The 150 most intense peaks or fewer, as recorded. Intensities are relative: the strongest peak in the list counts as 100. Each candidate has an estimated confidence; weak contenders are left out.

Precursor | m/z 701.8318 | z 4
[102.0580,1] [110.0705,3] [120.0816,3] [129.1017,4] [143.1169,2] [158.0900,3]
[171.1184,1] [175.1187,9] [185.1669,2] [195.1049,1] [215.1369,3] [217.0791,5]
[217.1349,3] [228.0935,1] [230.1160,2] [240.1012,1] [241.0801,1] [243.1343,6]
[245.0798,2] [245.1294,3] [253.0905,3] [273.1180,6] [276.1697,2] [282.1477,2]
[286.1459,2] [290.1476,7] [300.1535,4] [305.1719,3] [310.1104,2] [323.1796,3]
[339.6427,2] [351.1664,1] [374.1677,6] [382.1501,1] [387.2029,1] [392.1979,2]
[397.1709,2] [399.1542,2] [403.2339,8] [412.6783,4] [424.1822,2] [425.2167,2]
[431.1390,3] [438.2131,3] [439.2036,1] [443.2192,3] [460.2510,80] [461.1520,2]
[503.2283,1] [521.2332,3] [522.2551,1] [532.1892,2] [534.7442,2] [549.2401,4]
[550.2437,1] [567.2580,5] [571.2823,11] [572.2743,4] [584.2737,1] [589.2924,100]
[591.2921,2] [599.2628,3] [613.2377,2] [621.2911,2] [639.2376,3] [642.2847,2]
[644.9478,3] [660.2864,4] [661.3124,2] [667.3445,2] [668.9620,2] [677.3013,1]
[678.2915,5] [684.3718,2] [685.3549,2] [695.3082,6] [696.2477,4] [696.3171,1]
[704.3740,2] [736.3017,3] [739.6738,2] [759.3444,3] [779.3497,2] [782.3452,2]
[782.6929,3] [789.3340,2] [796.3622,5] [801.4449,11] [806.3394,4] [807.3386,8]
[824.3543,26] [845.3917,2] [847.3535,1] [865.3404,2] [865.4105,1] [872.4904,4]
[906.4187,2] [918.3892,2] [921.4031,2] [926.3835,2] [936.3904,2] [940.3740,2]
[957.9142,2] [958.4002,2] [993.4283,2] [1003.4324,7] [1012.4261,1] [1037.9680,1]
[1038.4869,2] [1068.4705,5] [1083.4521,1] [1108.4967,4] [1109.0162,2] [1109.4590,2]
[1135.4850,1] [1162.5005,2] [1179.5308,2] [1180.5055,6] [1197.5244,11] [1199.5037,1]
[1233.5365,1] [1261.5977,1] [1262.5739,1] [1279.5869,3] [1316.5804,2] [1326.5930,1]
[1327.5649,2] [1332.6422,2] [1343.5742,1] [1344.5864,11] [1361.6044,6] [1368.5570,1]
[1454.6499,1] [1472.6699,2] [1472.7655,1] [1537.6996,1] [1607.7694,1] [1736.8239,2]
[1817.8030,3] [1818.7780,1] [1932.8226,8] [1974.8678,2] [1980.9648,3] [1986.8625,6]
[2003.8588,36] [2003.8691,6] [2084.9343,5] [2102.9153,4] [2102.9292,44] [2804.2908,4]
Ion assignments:
* 589.29 = y(5)
* 460.25 = y(4)
* 2102.93 = b(18)
* 2003.86 = b(17)
* 824.35 = b(7)
* 1344.59 = b(11)
* 571.28 = y(5)-H2O
* 801.44 = y(7)
* 1197.52 = b(10)
* 175.12 = y(1)
* 403.23 = y(3)
* 807.34 = b(7)-NH3
* 1932.82 = b(16)
* 290.15 = y(2)
* 695.31 = b(6)
* 374.17 = int. EPF
* 273.12 = y(2)-NH3
* 1986.86 = b(17)-NH3
* 243.13 = int. IE
* 1180.51 = b(10)-NH3
* 678.29 = b(6)-NH3
* 1068.47 = b(9)
* 2084.93 = b(18)-H2O
* 796.36 = a(7)
* 567.26 = b(5)
* 2804.29 = prec
* 412.68 = b(7)++
* 549.24 = b(5)-H2O
* 1108.50 = b(19)++
* 872.49 = y(8)
* 572.27 = y(5)-NH3
* 300.15 = int. IEG
* 806.34 = b(7)-H2O
* 215.14 = int. IE-CO
* 438.21 = b(4)
* 245.13 = int. PF
* 599.26 = b(10)++
* 120.08 = immonium F
* 217.13 = int. PF-CO
* 158.09 = y(1)-NH3
* 253.09 = int. HD
* 443.22 = y(4)-NH3
* 323.18 = b(3)
* 110.07 = immonium H
* 1817.80 = b(15)
* 431.14 = int. DEDA
* 1980.96 = y(17)
* 305.17 = b(3)-H2O
* 644.95 = b(16)+++
* 684.37 = y(6)-H2O
* 1332.64 = y(12)
* 958.40 = b(16)-NH3++
* 286.15 = y(5)-H2O++
* 1327.56 = b(11)-NH3
* 921.40 = b(8)
* 1472.67 = b(12)
* 461.15 = int. TDED
* 993.43 = b(17)-H2O++
* 1736.82 = y(15)
* 339.64 = b(6)-NH3++
* 782.35 = b(20)+++
* 276.17 = int. FK
* 534.74 = b(9)++
* 685.35 = y(6)-NH3
* 957.91 = b(16)-H2O++
* 677.30 = b(6)-H2O
* 696.32 = b(6) isotope
* 1326.59 = b(11)-H2O
* 1454.65 = b(12)-H2O
* 550.24 = b(5)-H2O isotope
* 1607.77 = y(14)
First choice: KGHDEQEPFEFKTDEDAVIEGLDR (secure)
Molecular formula: C121H182N32O45
Calculated mass: 2803.2937 Da
Precursor error: +1.6 ppm
Matched intensity: 77%
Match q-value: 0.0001
Observed mass: 2803.298 Da
Order not fixed by the main ion series: K1-H3, T13-E15

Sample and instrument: Sample details: organism: Hordeum vulgare; strain: Golden Promise; material: embryo; extract: phosphopeptide enrichment (HAMMOC, titania). Protease: trypsin. Instrument of acquisition: TripleTOF 5600.